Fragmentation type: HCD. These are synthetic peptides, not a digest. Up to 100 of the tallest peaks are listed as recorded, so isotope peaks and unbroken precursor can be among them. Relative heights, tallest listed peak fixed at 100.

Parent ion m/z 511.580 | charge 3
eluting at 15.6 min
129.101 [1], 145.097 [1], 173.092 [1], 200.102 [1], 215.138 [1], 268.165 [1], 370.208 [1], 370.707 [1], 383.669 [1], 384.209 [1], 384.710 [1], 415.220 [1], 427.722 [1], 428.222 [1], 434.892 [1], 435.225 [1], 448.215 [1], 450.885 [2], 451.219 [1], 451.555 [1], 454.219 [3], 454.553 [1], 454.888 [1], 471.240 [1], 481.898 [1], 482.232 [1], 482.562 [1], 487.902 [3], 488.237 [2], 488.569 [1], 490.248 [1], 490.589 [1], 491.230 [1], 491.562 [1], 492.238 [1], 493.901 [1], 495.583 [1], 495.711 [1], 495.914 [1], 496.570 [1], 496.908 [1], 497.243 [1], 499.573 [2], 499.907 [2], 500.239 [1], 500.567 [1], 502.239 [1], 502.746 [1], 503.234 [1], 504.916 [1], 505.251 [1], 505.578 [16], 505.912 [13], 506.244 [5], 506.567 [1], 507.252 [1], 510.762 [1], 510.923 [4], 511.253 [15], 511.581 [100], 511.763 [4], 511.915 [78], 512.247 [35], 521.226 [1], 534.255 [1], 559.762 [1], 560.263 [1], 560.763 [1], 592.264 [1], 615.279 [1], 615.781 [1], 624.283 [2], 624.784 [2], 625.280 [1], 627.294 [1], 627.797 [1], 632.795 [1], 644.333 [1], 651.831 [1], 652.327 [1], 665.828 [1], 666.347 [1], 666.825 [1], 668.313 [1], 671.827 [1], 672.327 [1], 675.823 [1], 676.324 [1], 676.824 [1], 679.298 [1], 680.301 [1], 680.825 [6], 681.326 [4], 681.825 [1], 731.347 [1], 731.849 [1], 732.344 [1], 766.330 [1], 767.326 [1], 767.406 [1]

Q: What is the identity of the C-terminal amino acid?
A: Arginine [R].

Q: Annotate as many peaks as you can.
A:
521.226 y3 +C[Carbamidomethyl]WR
592.264 y4 +A
679.298 y5 +S
766.330 y6 +S
383.669 y6^2+
495.711 y8^2+ +SH
559.762 y9^2+ +K
624.283 y10^2+ +E
680.825 y11^2+ +L
454.219 y11^3+
731.347 y12^2+ +T
487.902 y12^3+
173.092 b2 +AT
415.220 b4 +LE
767.406 b7 +KSH
384.209 b7^2+
427.722 b8^2+ +S
471.240 b9^2+ +S
615.279 y10-H2O^2+
268.165 b3-H2O
145.097 a2
505.578 precursor-H2O^3+
511.581 precursor^3+
215.138 internal-TL
482.232 internal-EKSH
384.710 b7^2+ M+1
428.222 b8^2+ M+1
454.553 y11^3+ M+1
454.888 y11^3+ M+2
488.237 y12^3+ M+1
488.569 y12^3+ M+2
505.912 precursor-H2O^3+ M+1
506.244 precursor-H2O^3+ M+2
511.915 precursor^3+ M+1
512.247 precursor^3+ M+2
560.263 y9^2+ M+1
560.763 y9^2+ M+2
615.781 y10-H2O^2+ M+1
624.784 y10^2+ M+1
625.280 y10^2+ M+2
680.301 y5 M+1
681.326 y11^2+ M+1
681.825 y11^2+ M+2
731.849 y12^2+ M+1

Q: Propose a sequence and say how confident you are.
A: ATLEKSHSSAC[Carbamidomethyl]WR
Confidence: very strong
Could also be: none close